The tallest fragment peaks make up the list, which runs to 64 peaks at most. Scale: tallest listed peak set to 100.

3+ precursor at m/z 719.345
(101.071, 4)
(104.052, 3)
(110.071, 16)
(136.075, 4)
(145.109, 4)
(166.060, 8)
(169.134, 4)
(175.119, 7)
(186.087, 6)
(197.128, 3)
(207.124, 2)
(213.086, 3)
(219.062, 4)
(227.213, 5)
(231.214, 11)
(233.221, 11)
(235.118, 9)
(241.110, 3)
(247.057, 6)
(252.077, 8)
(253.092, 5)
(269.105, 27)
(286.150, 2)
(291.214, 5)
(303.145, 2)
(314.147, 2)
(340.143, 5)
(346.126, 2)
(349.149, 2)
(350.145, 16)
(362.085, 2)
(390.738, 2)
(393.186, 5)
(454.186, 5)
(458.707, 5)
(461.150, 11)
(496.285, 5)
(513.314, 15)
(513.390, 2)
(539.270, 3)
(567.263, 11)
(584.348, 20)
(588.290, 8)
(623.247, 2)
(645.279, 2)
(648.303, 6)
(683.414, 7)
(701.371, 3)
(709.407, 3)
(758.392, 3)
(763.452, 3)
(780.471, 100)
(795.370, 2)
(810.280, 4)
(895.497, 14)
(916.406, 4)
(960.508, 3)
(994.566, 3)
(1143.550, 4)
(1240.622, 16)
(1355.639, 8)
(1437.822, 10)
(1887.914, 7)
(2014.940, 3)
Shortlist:
* MHANLPHDPC[Methylthio]VDPVAPLQR [almost certain]
Mods: methylthio (MMTS) blocking on C10
Molecular formula: C92H146N28O26S3
Calculated mass: 2155.0125 Da
Intensity explained: 75%
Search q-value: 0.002
Observed mass: 2155.013 Da
Residues whose order the peaks leave open: M1-H2, P6-H7, P16-Q18
Peak identities:
  101.071 imm. Q
  104.052 imm. M
  110.071 imm. H
  169.134 int. PV-CO
  175.119 y1+
  186.087 int. AN
  197.128 int. PV
  207.124 int. PH-CO
  213.086 int. DP
  219.062 int. PC[Methylthio]-CO
  235.118 int. PH
  241.110 a2+
  247.057 int. PC[Methylthio]
  253.092 int. HD
  269.105 b2+
  286.150 y2-NH3+
  340.143 b3+
  346.126 int. PC[Methylthio]V
  350.145 int. PHD
  362.085 int. DPC[Methylthio]
  390.738 y7++
  454.186 b4+
  458.707 b8++
  461.150 int. DPC[Methylthio]V
  496.285 y4-NH3+
  513.314 y4+
  567.263 b5+
  584.348 y5+
  683.414 y6+
  763.452 y7-NH3+
  780.471 y7+
  795.370 y14++
  895.497 y8+
  916.406 b8+
  994.566 y9+
  1143.550 y10+
  1240.622 y11+
  1355.639 y12+
  1887.914 y17+

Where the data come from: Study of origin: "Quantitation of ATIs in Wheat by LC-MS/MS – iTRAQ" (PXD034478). Organisms in this study: Triticum aestivum and Triticum turgidum subsp. durum. Amylase/trypsin inhibitors (ATIs) were silenced in common wheat (Bobwhite, by RNAi) and durum wheat (Svevo, by CRISPR-Cas9 editing), and controls and silenced lines were compared by several LC-MS/MS quantitation approaches. In this iTRAQ dataset each durum or common wheat repetition combined the control cultivar (two channels) and one silenced line (two channels) in a 4-plex, fractionated into 12 high-pH fractions. Sample details: material: wholemeal flour (grain); extract: total extractable protein (50% 1-propanol, Tris-HCl, DTT), tryptic peptides; itraq mix: control cultivar (114, 116) and ATI-silenced line (115, 117). enzyme=trypsin. MS instrument: Q Exactive HF.